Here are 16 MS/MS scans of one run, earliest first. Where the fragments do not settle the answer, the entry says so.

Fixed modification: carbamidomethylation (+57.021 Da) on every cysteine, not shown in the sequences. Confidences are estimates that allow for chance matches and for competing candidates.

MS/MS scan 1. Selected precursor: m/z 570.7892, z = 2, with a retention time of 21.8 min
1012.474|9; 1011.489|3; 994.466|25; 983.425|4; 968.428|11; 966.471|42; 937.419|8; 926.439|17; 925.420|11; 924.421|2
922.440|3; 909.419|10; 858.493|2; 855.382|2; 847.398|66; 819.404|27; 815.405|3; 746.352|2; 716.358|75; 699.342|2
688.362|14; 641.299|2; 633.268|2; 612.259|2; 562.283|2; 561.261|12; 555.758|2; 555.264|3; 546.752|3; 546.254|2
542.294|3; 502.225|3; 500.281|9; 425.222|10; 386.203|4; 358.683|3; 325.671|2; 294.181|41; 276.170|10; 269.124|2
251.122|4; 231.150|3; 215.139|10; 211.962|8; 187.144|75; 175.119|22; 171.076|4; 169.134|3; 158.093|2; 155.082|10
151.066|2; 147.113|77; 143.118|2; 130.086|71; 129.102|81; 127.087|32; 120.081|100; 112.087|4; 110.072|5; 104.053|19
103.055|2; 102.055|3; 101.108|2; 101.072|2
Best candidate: TIERSEMFK
Confidence in the match: confident
Modified residues: none | Elemental formula: C49H81N13O16S | Precursor mass error: -0.6 ppm | Species: Homo sapiens
Explained peaks:
- y1, 147.113
- y2, 294.181
- y3, 425.222
- y5, 641.299
- y7, 926.439
- b2, 215.139
- b4, 500.281
- b6, 716.358
- b6^2+, 358.683
- b7, 847.398
- b8, 994.466
- y1-18, 129.102
- y1-17, 130.086
- y2-18, 276.170
- y4-17^2+, 269.124
- y7-17, 909.419
- a2, 187.144
- a6, 688.362
- a7, 819.404
- a8, 966.471
- internal ERSE, 502.225
- immonium K, 101.108
- immonium E, 102.055
- immonium M, 104.053
- immonium R-17, 112.087
- immonium F, 120.081

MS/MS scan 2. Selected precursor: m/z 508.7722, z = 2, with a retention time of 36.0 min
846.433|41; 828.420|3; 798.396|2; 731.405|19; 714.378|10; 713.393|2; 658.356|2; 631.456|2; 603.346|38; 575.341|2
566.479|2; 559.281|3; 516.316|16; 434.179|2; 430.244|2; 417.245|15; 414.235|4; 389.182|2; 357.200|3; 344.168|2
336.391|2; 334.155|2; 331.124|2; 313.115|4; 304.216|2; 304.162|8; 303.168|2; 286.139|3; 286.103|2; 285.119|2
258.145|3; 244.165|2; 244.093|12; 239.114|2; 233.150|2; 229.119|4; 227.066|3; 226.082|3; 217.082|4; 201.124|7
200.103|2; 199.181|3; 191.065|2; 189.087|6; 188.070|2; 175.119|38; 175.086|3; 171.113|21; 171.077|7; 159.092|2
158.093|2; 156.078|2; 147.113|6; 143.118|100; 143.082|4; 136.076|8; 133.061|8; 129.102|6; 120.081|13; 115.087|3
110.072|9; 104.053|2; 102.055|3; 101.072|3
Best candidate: GIDQSVLER
Confidence in the match: confident
Modified residues: none | Elemental formula: C42H73N13O16 | Precursor mass error: +0.0 ppm | Species: Homo sapiens
Explained peaks:
- y1, 175.119
- y2, 304.162
- y3, 417.245
- y4, 516.316
- y5, 603.346
- y6, 731.405
- y7, 846.433
- b2, 171.113
- b3, 286.139
- y1-17, 158.093
- y6-17, 714.378
- y6-18^2+, 357.200
- y7-18, 828.420
- a2, 143.118
- a3, 258.145
- internal ID-28, 201.124
- internal ID, 229.119
- internal DQ, 244.093
- internal DQS-18, 313.115
- internal DQS, 331.124
- immonium Q, 101.072
- immonium E, 102.055

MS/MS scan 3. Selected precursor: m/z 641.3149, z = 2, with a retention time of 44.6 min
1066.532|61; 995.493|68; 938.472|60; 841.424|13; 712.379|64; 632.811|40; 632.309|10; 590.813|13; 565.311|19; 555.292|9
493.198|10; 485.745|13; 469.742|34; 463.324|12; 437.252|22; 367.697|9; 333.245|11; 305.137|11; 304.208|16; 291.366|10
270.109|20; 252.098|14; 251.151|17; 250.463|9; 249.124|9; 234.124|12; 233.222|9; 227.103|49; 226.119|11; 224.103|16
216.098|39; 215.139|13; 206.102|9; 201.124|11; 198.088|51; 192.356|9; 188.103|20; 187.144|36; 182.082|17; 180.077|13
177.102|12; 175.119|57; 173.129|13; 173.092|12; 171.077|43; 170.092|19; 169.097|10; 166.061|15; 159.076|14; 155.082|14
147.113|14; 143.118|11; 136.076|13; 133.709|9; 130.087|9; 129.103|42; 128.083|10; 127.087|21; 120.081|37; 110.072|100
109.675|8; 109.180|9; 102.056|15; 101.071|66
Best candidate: QSAGPEFQYVR
Confidence in the match: confident
Modified residues: none | Elemental formula: C57H84N16O18 | Precursor mass error: +0.2 ppm | Species: Homo sapiens
Explained peaks:
- y1, 175.119
- y3, 437.252
- y4, 565.311
- y5, 712.379
- y6, 841.424
- y7, 938.472
- y7^2+, 469.742
- y8, 995.493
- y9, 1066.532
- b2, 216.098
- b2-18, 198.088
- b3-17, 270.109
- a1, 101.071
- a2, 188.103
- prec-18^2+, 632.309
- internal GP-28, 127.087
- internal GP, 155.082
- internal SA, 159.076
- internal AGP, 226.119
- internal PE, 227.103
- immonium E, 102.056
- immonium F, 120.081
- immonium Y, 136.076

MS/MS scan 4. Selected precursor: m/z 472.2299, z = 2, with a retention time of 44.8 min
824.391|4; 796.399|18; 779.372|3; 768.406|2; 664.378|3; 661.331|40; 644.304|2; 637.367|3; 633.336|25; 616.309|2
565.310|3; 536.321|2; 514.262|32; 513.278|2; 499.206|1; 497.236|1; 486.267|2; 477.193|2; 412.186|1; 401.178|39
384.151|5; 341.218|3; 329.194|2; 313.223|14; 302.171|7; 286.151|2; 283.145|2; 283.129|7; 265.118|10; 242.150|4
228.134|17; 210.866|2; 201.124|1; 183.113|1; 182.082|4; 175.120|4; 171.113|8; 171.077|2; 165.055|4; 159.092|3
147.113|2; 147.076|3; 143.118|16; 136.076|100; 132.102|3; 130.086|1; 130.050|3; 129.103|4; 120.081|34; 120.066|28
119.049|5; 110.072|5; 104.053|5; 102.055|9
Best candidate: REDIFYT
Confidence in the match: confident
Modified residues: none | Elemental formula: C43H62N10O14 | Precursor mass error: +0.6 ppm
Explained peaks:
- y1, 120.066
- y2, 283.129
- b2, 286.151
- b3, 401.178
- b4, 514.262
- b5, 661.331
- b6, 824.391
- y1-18, 102.055
- y2-18, 265.118
- y3-18, 412.186
- b3-17, 384.151
- b4-17, 497.236
- b5-17, 644.304
- a4, 486.267
- a5, 633.336
- a6, 796.399
- immonium F, 120.081
- immonium Y, 136.076

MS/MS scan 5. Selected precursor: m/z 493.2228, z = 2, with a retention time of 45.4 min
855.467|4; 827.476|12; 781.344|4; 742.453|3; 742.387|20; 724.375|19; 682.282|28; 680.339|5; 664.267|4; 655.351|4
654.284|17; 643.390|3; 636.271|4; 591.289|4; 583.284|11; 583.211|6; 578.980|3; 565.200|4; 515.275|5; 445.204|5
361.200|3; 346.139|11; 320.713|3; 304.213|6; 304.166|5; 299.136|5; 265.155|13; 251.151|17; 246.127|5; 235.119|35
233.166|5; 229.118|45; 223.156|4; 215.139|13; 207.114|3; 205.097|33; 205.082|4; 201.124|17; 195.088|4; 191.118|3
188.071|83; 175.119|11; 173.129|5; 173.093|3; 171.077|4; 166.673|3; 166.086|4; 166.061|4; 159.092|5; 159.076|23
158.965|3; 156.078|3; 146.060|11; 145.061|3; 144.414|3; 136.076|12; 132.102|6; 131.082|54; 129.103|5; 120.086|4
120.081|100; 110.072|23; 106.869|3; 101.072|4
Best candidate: HGTDDGVVW
Confidence in the match: leaning
Explained peaks:
- y1, 205.097
- y2, 304.166
- b2, 195.088
- b6, 583.211
- b7, 682.282
- b8, 781.344
- b6-18, 565.200
- b7-18, 664.267
- a7, 654.284
- immonium H, 110.072
- immonium W, 159.092

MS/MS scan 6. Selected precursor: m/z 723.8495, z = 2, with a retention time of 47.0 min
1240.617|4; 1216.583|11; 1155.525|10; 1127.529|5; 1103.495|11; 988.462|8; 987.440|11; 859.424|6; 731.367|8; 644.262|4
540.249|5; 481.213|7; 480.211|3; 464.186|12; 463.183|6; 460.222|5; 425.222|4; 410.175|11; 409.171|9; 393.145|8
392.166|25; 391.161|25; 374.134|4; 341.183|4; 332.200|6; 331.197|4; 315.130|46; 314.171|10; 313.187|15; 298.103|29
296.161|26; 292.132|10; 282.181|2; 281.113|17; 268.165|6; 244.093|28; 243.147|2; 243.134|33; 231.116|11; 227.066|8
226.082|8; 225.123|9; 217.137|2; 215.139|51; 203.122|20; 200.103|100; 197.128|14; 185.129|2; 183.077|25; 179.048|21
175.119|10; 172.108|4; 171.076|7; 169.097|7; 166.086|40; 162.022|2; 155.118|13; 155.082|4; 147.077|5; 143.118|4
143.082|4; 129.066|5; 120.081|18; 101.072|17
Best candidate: VMLDEQGEQLER
Confidence in the match: fairly confident
Modified residues: none | Elemental formula: C59H99N17O23S | Precursor mass error: +1.7 ppm | Species: Homo sapiens
Explained peaks:
- y1, 175.119
- y6, 731.367
- y7, 859.424
- y8, 988.462
- y9, 1103.495
- y10, 1216.583
- b2, 231.116
- a2, 203.122
- immonium Q, 101.072

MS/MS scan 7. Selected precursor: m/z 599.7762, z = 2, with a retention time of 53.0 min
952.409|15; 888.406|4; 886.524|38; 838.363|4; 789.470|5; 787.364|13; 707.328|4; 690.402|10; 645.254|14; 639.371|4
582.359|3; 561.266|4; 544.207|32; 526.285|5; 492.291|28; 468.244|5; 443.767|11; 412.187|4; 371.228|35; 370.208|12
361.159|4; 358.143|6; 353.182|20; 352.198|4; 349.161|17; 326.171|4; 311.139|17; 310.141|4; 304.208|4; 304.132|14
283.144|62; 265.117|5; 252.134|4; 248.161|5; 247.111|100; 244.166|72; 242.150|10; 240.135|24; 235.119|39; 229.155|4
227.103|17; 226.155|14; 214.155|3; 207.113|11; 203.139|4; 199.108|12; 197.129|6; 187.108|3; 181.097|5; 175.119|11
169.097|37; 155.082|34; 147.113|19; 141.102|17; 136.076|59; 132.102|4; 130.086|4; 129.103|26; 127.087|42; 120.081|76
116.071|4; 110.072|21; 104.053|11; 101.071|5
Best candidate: FYTPEMADPK
Confidence in the match: confident
Modified residues: none | Elemental formula: C55H79N11O17S | Precursor mass error: +0.2 ppm | Species: Homo sapiens
Explained peaks:
- y1, 147.113
- y2, 244.166
- y5, 561.266
- y7, 787.364
- y8, 888.406
- b2, 311.139
- b3, 412.187
- y1-18, 129.103
- y1-17, 130.086
- y2-18, 226.155
- a2, 283.144
- internal PEM, 358.143
- internal PEMAD, 544.207
- immonium M, 104.053
- immonium F, 120.081
- immonium Y, 136.076

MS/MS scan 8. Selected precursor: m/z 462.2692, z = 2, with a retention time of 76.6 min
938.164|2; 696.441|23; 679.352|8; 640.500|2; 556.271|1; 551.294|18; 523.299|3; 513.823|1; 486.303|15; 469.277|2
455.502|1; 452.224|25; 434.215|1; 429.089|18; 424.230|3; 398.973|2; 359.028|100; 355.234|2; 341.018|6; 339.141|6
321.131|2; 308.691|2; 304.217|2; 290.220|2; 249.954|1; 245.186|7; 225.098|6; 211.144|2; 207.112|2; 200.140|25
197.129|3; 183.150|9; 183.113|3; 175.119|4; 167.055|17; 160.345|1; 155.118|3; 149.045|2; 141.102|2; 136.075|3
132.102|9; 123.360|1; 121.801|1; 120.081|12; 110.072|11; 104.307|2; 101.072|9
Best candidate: HSNLVQLL
Confidence in the match: confident
Modified residues: none | Elemental formula: C41H70N12O12 | Precursor mass error: +0.3 ppm | Species: Homo sapiens
Explained peaks:
- y1, 132.102
- y2, 245.186
- b2, 225.098
- b3, 339.141
- b4, 452.224
- b5, 551.294
- b6, 679.352
- y3-18, 355.234
- b3-18, 321.131
- b4-18, 434.215
- a4, 424.230
- a5, 523.299
- immonium Q, 101.072
- immonium H, 110.072

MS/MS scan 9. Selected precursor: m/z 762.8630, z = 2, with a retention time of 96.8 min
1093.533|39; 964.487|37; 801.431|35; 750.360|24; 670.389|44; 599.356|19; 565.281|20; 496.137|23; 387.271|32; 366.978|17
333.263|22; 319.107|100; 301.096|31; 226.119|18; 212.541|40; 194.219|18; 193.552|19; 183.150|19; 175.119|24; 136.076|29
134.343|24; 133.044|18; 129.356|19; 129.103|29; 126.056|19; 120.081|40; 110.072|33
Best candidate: CGTIEYMAPDIVR
Confidence in the match: confident
Modified residues: only the fixed ones | Elemental formula: C65H105N17O21S2 | Precursor mass error: +0.1 ppm | Species: Homo sapiens
Explained peaks:
- y1, 175.119
- y3, 387.271
- y5, 599.356
- y6, 670.389
- y7, 801.431
- y8, 964.487
- y9, 1093.533
- b3, 319.107
- b3-18, 301.096
- a1, 133.044
- immonium Y, 136.076

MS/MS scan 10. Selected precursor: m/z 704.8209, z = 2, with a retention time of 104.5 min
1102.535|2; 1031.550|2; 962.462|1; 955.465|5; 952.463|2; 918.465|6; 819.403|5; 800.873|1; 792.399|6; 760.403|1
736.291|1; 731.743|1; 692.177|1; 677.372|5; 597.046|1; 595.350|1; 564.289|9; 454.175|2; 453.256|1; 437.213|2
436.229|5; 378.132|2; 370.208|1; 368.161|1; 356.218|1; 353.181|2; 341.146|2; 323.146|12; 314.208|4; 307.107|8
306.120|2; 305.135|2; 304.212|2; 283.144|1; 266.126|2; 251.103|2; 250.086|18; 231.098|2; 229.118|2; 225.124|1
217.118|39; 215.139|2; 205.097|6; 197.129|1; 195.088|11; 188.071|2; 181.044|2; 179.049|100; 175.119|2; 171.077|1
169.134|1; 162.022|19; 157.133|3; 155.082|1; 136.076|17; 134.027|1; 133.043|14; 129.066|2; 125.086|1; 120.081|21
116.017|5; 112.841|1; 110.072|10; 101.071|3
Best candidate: GHQLQLDYFGAC
Confidence in the match: confident
Modified residues: only the fixed ones | Elemental formula: C62H89N17O19S | Precursor mass error: +2.2 ppm | Species: Homo sapiens
Explained peaks:
- y1, 179.049
- y2, 250.086
- y3, 307.107
- y4, 454.175
- b2, 195.088
- b3, 323.146
- b4, 436.229
- b5, 564.289
- b6, 677.372
- b7, 792.399
- b8, 955.465
- b9, 1102.535
- b3-18, 305.135
- b3-17, 306.120
- internal GA, 129.066
- internal FG, 205.097
- internal LD, 229.118
- internal HQ, 266.126
- internal YFG, 368.161
- internal QLQ, 370.208
- immonium Q, 101.071
- immonium H, 110.072
- immonium F, 120.081
- immonium C(cam), 133.043
- immonium Y, 136.076

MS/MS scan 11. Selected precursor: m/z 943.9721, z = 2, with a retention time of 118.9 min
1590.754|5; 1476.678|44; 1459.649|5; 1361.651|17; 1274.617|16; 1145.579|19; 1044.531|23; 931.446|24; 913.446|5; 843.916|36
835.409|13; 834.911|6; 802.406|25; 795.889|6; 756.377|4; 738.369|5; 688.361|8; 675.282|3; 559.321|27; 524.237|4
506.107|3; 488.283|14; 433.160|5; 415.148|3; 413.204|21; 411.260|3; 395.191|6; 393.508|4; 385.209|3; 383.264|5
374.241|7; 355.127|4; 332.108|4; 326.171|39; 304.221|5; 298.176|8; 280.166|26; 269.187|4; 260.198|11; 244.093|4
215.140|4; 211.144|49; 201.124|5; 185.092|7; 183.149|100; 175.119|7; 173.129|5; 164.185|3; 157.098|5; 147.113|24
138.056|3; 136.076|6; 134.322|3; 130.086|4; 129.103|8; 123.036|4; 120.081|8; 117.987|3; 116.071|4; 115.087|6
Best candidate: LSPLDSETLENEANNIK
Confidence in the match: confident
Modified residues: none | Elemental formula: C79H131N21O32 | Precursor mass error: +1.5 ppm | Species: Homo sapiens
Explained peaks:
- y1, 147.113
- y2, 260.198
- y3, 374.241
- y4, 488.283
- y5, 559.321
- y6, 688.361
- y7, 802.406
- y8, 931.446
- y9, 1044.531
- y10, 1145.579
- y11, 1274.617
- y12, 1361.651
- y13, 1476.678
- y15^2+, 843.916
- b2, 201.124
- b3, 298.176
- b4, 411.260
- y1-18, 129.103
- y1-17, 130.086
- y8-18, 913.446
- y13-17, 1459.649
- y15-18^2+, 834.911
- y15-17^2+, 835.409
- b3-18, 280.166
- a2, 173.129
- a4, 383.264
- internal SP-28, 157.098
- internal PL-28, 183.149
- internal SP, 185.092
- internal PL, 211.144
- internal TL, 215.140
- internal EN, 244.093
- internal PLD, 326.171
- internal DSE, 332.108
- internal SPLD, 413.204
- internal DSET, 433.160

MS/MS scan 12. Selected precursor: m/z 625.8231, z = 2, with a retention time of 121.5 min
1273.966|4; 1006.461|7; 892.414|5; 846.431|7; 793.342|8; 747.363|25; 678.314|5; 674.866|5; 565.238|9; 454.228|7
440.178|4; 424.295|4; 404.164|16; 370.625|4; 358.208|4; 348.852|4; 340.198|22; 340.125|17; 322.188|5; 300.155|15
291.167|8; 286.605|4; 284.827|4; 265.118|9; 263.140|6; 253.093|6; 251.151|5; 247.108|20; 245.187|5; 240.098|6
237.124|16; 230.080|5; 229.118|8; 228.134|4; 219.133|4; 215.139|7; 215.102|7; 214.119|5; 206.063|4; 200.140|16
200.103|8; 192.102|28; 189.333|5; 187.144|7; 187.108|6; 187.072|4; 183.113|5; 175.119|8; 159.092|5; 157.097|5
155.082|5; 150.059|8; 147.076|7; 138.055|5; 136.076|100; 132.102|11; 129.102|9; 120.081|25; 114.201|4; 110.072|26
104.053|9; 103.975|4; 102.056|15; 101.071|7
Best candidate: DHSPQLDVNLL
Confidence in the match: fairly confident
Modified residues: none | Elemental formula: C54H87N15O19 | Precursor mass error: +1.1 ppm | Species: Homo sapiens
Explained peaks:
- y1, 132.102
- y2, 245.187
- b2, 253.093
- b3, 340.125
- b5, 565.238
- b6, 678.314
- b7, 793.342
- b8, 892.414
- b9, 1006.461
- immonium Q, 101.071
- immonium H, 110.072

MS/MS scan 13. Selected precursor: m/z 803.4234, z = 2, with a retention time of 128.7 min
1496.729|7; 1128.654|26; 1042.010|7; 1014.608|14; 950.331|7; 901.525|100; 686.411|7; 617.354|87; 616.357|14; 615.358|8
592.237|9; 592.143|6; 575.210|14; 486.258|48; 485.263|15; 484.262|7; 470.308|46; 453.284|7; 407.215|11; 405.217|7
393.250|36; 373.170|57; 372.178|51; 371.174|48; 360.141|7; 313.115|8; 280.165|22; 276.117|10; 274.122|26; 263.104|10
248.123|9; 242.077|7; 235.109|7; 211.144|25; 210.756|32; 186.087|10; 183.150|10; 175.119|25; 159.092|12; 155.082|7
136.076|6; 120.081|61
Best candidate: FDGSANLVGQFPVVR
Confidence in the match: fairly confident
Modified residues: none | Elemental formula: C73H112N20O21 | Precursor mass error: +0.7 ppm | Species: Homo sapiens
Explained peaks:
- y1, 175.119
- y4, 470.308
- y8, 901.525
- y9, 1014.608
- y10, 1128.654
- b2, 263.104
- b6, 592.237
- y4-17, 453.284
- b6-17, 575.210
- a2, 235.109
- immonium F, 120.081

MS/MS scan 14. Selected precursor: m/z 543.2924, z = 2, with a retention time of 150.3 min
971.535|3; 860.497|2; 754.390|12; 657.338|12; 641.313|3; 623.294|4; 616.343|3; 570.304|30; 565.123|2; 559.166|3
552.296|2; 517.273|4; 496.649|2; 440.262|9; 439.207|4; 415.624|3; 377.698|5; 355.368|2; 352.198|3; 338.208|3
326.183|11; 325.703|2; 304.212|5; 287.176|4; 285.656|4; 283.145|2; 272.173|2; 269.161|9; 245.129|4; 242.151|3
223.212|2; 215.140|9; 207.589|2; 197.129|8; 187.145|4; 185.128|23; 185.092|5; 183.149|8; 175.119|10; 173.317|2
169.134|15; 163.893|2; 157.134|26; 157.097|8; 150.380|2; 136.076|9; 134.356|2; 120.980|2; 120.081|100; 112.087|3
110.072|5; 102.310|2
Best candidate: LAFPSPFGHL
Confidence in the match: confident
Modified residues: none | Elemental formula: C54H76N12O12 | Precursor mass error: -0.3 ppm | Species: Homo sapiens
Explained peaks:
- y2, 269.161
- y3, 326.183
- y5, 570.304
- y5^2+, 285.656
- y6, 657.338
- y7, 754.390
- y7^2+, 377.698
- b2, 185.128
- a2, 157.134
- internal PS-28, 157.097
- internal PS, 185.092
- internal FP, 245.129
- internal PFGH, 439.207
- internal PSPFGH, 623.294
- immonium H, 110.072
- immonium F, 120.081

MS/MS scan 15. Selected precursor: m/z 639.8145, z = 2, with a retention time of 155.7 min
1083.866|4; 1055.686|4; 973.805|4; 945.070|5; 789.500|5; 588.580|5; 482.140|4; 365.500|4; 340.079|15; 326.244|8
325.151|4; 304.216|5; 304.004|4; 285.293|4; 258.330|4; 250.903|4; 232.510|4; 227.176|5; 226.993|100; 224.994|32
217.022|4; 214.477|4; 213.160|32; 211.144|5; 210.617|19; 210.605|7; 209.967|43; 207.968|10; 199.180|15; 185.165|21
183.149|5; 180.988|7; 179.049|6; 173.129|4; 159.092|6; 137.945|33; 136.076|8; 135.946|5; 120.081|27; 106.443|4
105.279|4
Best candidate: VLLIENVASLUG
Confidence in the match: leaning
Explained peaks:
- y2, 226.993
- y3, 340.079
- b2, 213.160
- b3, 326.244
- a2, 185.165

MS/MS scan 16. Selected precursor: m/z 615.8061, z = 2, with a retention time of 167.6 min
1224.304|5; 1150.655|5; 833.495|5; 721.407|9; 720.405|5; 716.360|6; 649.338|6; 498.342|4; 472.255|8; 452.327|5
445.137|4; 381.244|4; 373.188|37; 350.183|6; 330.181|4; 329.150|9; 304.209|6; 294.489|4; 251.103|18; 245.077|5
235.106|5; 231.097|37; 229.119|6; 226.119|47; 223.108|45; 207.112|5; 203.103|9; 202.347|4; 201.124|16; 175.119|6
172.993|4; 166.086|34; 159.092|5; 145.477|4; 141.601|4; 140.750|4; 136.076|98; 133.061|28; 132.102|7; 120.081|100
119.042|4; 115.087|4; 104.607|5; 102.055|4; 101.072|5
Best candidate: TELPQFVSYF
Confidence in the match: leaning
Explained peaks:
- y1, 166.086
- y2, 329.150
- b2, 231.097
- b6, 716.360
- a2, 203.103
- internal SY-28, 223.108
- internal PQ, 226.119
- internal SY, 251.103
- internal PQF, 373.188
- internal PQFV, 472.255
- immonium Q, 101.072
- immonium E, 102.055
- immonium F, 120.081
- immonium Y, 136.076

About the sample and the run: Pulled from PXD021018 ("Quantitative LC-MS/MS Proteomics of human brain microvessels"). The analysed material came from Homo sapiens. Label-free quantitative proteomics of microvessels isolated from human brain samples to measure drug-metabolizing enzymes, transporters and other proteins for use in physiologically based pharmacokinetic models. The samples are individual donor brains. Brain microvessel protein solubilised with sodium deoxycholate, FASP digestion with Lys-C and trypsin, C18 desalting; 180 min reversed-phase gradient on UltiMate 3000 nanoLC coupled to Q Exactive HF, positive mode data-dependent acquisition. Sample details: material: brain microvessels; extract: tryptic peptides (FASP). Digestion of the proteins employed trypsin. Instrument: Q Exactive HF; fragmentation: HCD.